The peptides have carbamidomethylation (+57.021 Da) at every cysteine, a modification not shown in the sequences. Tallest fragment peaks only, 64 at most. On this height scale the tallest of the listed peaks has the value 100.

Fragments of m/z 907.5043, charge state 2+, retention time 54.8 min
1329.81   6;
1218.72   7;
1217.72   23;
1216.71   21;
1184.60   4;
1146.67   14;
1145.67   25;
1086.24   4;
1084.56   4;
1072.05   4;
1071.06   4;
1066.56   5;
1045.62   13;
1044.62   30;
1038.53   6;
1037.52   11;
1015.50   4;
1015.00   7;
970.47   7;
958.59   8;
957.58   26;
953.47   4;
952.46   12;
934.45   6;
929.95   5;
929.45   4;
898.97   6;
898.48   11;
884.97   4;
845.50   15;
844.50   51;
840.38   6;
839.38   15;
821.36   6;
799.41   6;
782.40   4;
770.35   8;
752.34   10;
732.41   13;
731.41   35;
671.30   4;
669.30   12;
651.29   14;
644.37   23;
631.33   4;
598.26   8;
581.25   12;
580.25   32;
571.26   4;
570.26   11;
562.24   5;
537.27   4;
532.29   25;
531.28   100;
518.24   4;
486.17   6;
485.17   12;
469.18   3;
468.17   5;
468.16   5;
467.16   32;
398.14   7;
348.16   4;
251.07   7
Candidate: SYFSIATSIISIPTSVK [secure]
Chemical formula: C84H136N18O26
Calculated mass: 1812.9873 Da
Error: +3.7 ppm
Intensity explained: 78%
Backbone bonds with an ion: 11 of 16
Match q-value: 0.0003
Neutral mass: 1812.994 Da
Order taken from the database: S1-Y2, P13-K17
Annotation:
y5	531.28
y8	844.50
y7	731.41
b4-H2O	467.16
b5-H2O	580.25
y10	1044.62
y9	957.58
y5+i	532.29
y11	1145.67
y6	644.37
y12	1216.71
b8-H2O	839.38
y8+i	845.50
y11+i	1146.67
b6-H2O	651.29
y7+i	732.41
y10+i	1045.62
b6	669.30
b4	485.17
b9-H2O	952.46
b5-H2O+i	581.25
a5	570.26
precursor-H2O(2+)	898.48
b7-H2O	752.34
y9+i	958.59
b7	770.35
b5	598.26
b9	970.47
b2	251.07
b3	398.14
y13	1329.81
b10-NH3	1066.56
y15(2+)	782.40

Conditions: Sample source (organism): Euglena gracilis. Sample details: strain: NIES-48; material: cells; treatment: aerobic; medium: nitrogen-free modified Cramer-Myers medium pH 3.5; extract: K-epsilon-GG ubiquitin remnant peptide enrichment; method: timsTOF HT, 60 min gradient, DDA. Enzyme used for proteolysis: trypsin. Fragments were measured at unit resolution, so match them within 0.5 m/z.